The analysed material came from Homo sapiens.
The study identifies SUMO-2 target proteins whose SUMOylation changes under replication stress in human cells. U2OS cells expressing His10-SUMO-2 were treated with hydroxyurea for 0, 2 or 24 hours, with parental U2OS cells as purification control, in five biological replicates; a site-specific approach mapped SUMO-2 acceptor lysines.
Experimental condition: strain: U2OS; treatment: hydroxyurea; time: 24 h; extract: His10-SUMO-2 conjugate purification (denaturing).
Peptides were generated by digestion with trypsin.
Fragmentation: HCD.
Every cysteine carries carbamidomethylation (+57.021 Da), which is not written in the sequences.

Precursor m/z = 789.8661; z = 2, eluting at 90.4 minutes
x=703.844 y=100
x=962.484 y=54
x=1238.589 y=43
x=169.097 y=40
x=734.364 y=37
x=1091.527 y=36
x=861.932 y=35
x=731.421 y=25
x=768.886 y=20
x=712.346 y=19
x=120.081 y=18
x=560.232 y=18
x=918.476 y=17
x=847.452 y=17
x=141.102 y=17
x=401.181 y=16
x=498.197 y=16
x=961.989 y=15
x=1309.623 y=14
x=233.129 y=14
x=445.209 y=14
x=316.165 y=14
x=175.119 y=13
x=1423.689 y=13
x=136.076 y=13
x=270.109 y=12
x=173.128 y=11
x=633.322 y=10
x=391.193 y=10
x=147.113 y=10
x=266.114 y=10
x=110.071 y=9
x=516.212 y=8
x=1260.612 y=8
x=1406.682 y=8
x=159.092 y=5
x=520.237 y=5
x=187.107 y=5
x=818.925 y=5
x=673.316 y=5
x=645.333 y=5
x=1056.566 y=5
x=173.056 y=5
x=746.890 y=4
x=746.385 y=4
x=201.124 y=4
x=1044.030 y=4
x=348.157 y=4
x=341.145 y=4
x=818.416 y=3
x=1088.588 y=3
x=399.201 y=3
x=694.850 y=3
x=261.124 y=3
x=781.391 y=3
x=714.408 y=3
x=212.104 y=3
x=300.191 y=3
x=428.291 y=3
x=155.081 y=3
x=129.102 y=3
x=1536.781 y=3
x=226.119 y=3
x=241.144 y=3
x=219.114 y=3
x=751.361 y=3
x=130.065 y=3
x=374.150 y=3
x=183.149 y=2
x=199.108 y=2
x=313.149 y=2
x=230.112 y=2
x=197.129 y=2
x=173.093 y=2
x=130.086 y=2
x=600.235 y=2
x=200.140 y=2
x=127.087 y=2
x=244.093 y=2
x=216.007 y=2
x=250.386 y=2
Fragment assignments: Imm-F 120.081, int(PA-CO) 141.102, int(PA) 169.097, b1 173.056, y1 175.119, int(AF) 219.114, b2 270.109, a3 313.149, int(PAF) 316.165, b3 341.145, int(AFE) 348.157, y3 391.193, int(PAFE) 445.209, y4 520.237, int(PAFED) 560.232, y5 633.322, int(PAFEDI) 673.316, y12²⁺ 703.844, y6 734.364, y7 847.452, y8 962.484, y9 1091.527, y10 1238.589, y11 1309.623, y12 1406.682
Top candidate: [+43.0058]-EPAFEDITLESER (confident)
Mods: carbamylation on the N-terminus | Calculated mass: 1577.7209 Da | Share of listed intensity explained: 57% | From protein: Pre-mRNA-processing factor 40 homolog A (PRPF40A, O75400) | Location: 777-789 | Taxon: Homo sapiens | Observed mass: 1577.718 Da